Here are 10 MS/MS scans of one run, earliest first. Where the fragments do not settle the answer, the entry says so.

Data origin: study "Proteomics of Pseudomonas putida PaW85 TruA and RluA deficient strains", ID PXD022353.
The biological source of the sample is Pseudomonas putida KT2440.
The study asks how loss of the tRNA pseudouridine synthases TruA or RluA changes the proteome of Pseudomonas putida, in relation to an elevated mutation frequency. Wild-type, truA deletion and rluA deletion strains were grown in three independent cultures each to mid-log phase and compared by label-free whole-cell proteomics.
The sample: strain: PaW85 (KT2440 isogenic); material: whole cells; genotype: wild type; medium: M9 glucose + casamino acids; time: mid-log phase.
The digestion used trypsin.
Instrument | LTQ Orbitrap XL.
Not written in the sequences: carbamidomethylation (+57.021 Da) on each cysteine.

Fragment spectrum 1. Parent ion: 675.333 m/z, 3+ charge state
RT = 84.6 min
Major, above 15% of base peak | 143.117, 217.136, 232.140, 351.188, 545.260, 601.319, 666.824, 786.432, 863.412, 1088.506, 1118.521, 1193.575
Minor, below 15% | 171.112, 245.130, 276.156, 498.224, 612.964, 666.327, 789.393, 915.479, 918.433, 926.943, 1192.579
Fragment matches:
m/z 276.156: y2 +EK
m/z 601.319: y5 +PVE
m/z 786.432: y7 +GK
m/z 915.479: y8 +E
m/z 789.393: y14^2+
m/z 171.112: b2 +GI
m/z 918.433: y16-H2O^2+
m/z 143.117: a2
First choice: GIQ[Deamidated]FHMHGSIEGKPVEEK (0.55); GIQFHMHGSIEGKPVEEK isolated at M+1 (0.35)
Either deamidation, or the instrument picked a heavier isotope.
Observed mass: 2022.977 Da

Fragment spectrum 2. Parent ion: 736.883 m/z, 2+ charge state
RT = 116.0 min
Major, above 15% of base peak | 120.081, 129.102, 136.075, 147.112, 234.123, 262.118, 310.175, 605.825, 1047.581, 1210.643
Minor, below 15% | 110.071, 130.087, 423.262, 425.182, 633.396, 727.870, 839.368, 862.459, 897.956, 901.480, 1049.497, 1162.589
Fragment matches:
m/z 147.112: y1 +K
m/z 310.175: y2 +Y
m/z 423.262: y3 +I
m/z 633.396: y5 +PL
m/z 862.459: y7 +DN
m/z 1047.581: y9 +GK
m/z 1210.643: y10 +Y
m/z 605.825: y10^2+
m/z 262.118: b2 +NF
m/z 425.182: b3 +Y
m/z 839.368: b7
m/z 1049.497: b9 +PL
m/z 1162.589: b10 +I
m/z 129.102: y1-H2O
m/z 130.087: y1-NH3
m/z 234.123: a2
m/z 727.870: precursor-NH3^2+
m/z 120.081: F immonium
m/z 136.075: Y immonium
First choice: NFYGKDNPLIYK isolated at M+1 (0.99)
Observed mass: 1471.751 Da (M+1 peak)

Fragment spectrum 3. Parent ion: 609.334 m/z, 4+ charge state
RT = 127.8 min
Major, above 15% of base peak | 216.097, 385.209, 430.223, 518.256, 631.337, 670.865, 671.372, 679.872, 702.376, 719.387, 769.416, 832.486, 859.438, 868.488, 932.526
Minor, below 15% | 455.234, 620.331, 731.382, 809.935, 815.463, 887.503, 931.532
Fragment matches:
m/z 518.256: y5
m/z 631.337: y6 +I
m/z 702.376: y7 +A
m/z 815.463: y8 +L
m/z 679.872: b13^2+
m/z 809.935: b15^2+ +PY
m/z 670.865: b13-H2O^2+
m/z 671.372: b13-NH3^2+
m/z 719.387: b14-H2O^2+
First choice: AVKPIPEGQHSITPYLAINDAAK isolated at M+1 (0.60)
Observed mass: 2433.307 Da (M+1 peak)

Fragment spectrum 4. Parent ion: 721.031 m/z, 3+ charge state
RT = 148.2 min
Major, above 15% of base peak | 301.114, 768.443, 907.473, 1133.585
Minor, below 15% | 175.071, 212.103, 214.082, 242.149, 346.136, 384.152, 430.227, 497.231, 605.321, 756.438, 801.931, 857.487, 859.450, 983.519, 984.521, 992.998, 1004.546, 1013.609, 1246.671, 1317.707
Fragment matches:
m/z 430.227: y4
m/z 756.438: y7 +GLR
m/z 857.487: y8 +T
m/z 1004.546: y9 +F
m/z 1133.585: y10 +E
m/z 1246.671: y11 +I
m/z 1317.707: y12 +A
m/z 801.931: y15^2+ +GDI
m/z 907.473: y17^2+ +PN
m/z 992.998: y19^2+ +GN
m/z 175.071: b2 +SS
m/z 346.136: b4 +GN
m/z 214.082: b3-H2O
m/z 212.103: int(NP)
m/z 384.152: int(PNGD)
m/z 497.231: int(PNGDI)
First choice: SSGNPNGDIAIEFTGLRPGEK isolated at M+2 (0.99)
Observed mass: 2160.071 Da (M+2 peak)

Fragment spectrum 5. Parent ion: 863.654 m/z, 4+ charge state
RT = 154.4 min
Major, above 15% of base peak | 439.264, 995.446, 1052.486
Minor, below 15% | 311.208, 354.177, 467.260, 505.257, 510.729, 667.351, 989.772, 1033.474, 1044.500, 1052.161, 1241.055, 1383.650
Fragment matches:
m/z 505.257: y4
m/z 510.729: y8^2+
m/z 995.446: y25^3+
m/z 1052.161: y27^3+ +GI
m/z 354.177: b5
m/z 467.260: b6 +I
m/z 1044.500: b20^2+
m/z 439.264: a6
m/z 1052.486: y27^3+ M+1
First choice: AGPAGIPTQTAFSQSTRWETLDDDREN[Deamidated]GCIR isolated at M+1 (0.60)
Observed mass: 3450.587 Da (M+1 peak)

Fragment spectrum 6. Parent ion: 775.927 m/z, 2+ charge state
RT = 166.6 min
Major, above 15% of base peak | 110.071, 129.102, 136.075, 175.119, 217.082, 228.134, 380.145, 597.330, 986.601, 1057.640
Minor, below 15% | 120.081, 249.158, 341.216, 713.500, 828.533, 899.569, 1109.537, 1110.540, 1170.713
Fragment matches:
m/z 175.119: y1 +R
m/z 713.500: y6
m/z 828.533: y7 +D
m/z 899.569: y8 +A
m/z 986.601: y9 +S
m/z 1057.640: y10 +A
m/z 1170.713: y11 +L
m/z 217.082: b2 +TD
m/z 380.145: b3 +Y
m/z 136.075: Y immonium
First choice: TDYLASADLALLKR isolated at M+1 (0.90)
Observed mass: 1549.839 Da (M+1 peak)

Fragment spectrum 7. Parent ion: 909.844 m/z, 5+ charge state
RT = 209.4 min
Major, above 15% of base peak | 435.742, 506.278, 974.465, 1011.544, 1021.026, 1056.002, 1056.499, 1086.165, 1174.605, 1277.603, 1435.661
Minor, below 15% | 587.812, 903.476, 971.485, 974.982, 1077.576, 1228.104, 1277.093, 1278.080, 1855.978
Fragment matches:
m/z 974.465: y15^2+
m/z 1056.002: y16^2+ +Y
m/z 1277.093: y20^2+
m/z 1011.544: b9
m/z 506.278: b9^2+
m/z 1174.605: b10 +Y
m/z 587.812: b10^2+
m/z 1056.499: y16^2+ M+1
m/z 1277.603: y20^2+ M+1
First choice: LAIKEDVNQYIASDLSNDGQEQYWDDEGHLLRELHWNK isolated at M+3 (0.55)
Observed mass: 4544.184 Da (M+3 peak)

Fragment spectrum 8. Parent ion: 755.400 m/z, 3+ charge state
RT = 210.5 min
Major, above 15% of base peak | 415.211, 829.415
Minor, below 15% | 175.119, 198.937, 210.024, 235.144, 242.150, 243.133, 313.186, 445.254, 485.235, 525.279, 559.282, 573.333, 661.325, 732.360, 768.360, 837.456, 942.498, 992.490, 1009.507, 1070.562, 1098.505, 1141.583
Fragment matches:
m/z 175.119: y1 +R
m/z 445.254: y4 +AAQ
m/z 661.325: y6 +SE
m/z 732.360: y7 +A
m/z 829.415: y8 +P
m/z 415.211: y8^2+
m/z 942.498: y9 +L
m/z 1070.562: y10 +Q
m/z 1141.583: y11 +A
m/z 243.133: b2 +IE
m/z 485.235: b5 +GNA
m/z 768.360: b7 +PW
m/z 1009.507: b9 +LQ
m/z 992.490: b9-NH3
m/z 242.150: int(LQ)
m/z 313.186: int(QLA)
m/z 525.279: int(PWLQ)
First choice: IEGNAPWLQLAQLPASEAAQR isolated at M+1 (0.99)
Observed mass: 2263.178 Da (M+1 peak)

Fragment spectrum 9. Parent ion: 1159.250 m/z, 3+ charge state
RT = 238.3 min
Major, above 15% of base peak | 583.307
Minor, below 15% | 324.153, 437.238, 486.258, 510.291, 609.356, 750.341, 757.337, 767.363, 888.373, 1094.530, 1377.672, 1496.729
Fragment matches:
m/z 486.258: y4
m/z 583.307: y5 +P
m/z 757.337: b8
m/z 888.373: b9 +M
m/z 1496.729: b15
m/z 324.153: int(PPE)
m/z 437.238: int(IPPE)
m/z 510.291: int(PVEIA)
m/z 609.356: int(PVEIAV)
First choice: DVVAAEDGMPVEIAVPVENQGAAPMVTSIPPELQ isolated at M+2 (0.55)
Observed mass: 3474.728 Da (M+2 peak)

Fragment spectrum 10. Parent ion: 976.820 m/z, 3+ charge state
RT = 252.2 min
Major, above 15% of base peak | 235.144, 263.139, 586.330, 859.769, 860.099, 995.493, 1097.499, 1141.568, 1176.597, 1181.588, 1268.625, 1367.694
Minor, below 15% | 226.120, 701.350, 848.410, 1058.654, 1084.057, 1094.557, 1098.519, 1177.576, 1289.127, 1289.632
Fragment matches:
m/z 586.330: y5
m/z 701.350: y6 +D
m/z 848.410: y7 +F
m/z 995.493: y8 +F
m/z 1094.557: y9 +V
m/z 1181.588: y10 +S
m/z 1268.625: y11 +S
m/z 1367.694: y12 +V
m/z 1176.597: y22^2+
m/z 1289.127: y24^2+ +PQ
m/z 859.769: y24^3+
m/z 263.139: b2 +VY
m/z 235.144: a2
m/z 226.120: int(PQ)
m/z 860.099: y24^3+ M+1
m/z 1289.632: y24^2+ M+1
First choice: VYSPQADGSVIEAEIVSSVFFDPKGER isolated at M+2 (0.85)
Observed mass: 2927.438 Da (M+2 peak)